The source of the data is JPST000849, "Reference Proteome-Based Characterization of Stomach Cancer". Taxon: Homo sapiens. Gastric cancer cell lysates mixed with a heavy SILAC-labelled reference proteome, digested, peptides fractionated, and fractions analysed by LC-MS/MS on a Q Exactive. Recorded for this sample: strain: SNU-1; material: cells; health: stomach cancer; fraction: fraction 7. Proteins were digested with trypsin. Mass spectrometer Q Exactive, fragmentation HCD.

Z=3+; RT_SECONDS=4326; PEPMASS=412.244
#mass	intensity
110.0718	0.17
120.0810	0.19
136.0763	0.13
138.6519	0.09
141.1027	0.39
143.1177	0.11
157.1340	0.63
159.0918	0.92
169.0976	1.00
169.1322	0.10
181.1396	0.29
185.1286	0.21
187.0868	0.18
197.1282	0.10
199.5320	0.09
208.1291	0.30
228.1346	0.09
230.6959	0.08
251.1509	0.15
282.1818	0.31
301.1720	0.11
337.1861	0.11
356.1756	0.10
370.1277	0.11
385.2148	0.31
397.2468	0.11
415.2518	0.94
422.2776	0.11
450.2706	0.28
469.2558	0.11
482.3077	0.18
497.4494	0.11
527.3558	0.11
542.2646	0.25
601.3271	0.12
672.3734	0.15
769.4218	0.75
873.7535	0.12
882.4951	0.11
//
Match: LAPALPAWPHR[Label:13C(6)]
Estimated probability: 99%
Elemental formula: C53[13C]6H89N17O12 | Calculated mass: 1233.7078 Da | Share of listed intensity explained: 71% | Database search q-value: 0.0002 | Protein's organism: Homo sapiens | Measured neutral mass: 1233.710 Da
Annotated peaks: 181.1396: y1 +R[Label:13C(6)], 415.2518: y3 +PH, 208.1291: y3²⁺, 601.3271: y4 +W, 301.1720: y4²⁺, 672.3734: y5 +A, 769.4218: y6 +P, 385.2148: y6²⁺, 185.1286: b2 +LA, 282.1818: b3 +P, 157.1340: a2, 141.1027: internal AP-CO, 169.0976: internal AP, 450.2706: internal PALPA, 110.0718: immonium H, 159.0918: immonium W